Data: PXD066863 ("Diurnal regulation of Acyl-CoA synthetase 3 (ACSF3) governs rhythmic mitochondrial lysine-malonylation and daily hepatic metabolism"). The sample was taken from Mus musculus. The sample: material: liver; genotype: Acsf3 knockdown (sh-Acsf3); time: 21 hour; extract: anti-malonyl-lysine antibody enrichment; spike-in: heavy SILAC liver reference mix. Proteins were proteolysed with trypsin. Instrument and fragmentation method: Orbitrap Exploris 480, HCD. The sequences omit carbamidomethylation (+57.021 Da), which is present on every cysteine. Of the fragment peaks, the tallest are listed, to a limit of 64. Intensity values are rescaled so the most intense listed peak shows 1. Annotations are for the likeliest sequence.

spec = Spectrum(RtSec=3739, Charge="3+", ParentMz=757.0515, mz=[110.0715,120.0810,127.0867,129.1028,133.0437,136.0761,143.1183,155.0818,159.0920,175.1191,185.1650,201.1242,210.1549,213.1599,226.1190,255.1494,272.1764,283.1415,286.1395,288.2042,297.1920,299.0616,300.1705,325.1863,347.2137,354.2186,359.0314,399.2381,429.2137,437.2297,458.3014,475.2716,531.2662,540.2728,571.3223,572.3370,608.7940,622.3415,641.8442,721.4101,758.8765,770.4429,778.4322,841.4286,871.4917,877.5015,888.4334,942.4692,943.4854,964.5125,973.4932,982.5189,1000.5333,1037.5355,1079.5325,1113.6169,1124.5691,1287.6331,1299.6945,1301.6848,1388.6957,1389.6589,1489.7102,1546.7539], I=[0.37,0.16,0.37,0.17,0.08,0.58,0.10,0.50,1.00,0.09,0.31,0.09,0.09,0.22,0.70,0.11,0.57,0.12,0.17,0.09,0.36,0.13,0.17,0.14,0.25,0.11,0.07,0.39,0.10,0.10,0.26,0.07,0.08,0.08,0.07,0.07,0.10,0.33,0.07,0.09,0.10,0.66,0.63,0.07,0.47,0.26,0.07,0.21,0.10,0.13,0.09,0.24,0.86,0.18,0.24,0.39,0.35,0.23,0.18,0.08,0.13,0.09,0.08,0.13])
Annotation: y_2 = 210.1549 | y_3 = 347.2137 | y_4 = 475.2716 | y_5 = 622.3415 | y_6 = 721.4101 | y_7 = 778.4322 | y_8 = 877.5015 | y_9 = 1037.5355 | y_10 = 1124.5691 | y_11 = 1287.6331 | y_12 = 1388.6957 | y_13 = 1489.7102 | y_14 = 1546.7539 | b_2 = 155.0818 | b_3 = 226.1190 | b_4 = 325.1863 | b_11 = 982.5189 | b_11-H2O = 964.5125 | a_2 = 127.0867 | a_4 = 297.1920 | internal-GID = 286.1395 | immonium H = 110.0715 | immonium F = 120.0810 | immonium C(cam) = 133.0437 | immonium Y = 136.0761
Proposed sequence: GPAVGIDLGTTYSCVGVFQHGK(+6.02)
P(correct): 99%
Modified residues: a heavy SILAC label on K22
Molecular formula: C94[13C]6H155N27O31S
Theoretical neutral mass: 2268.1304 Da
Mass error: +1.0 ppm
Explained intensity: 44%
Bond coverage: 16 of 21
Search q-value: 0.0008
From protein: Heat shock cognate 71 kDa protein (Hspa8, P63017)
Residues: 4-25
Residues the ladder does not order: G1-P2, G5-L8, G21-K22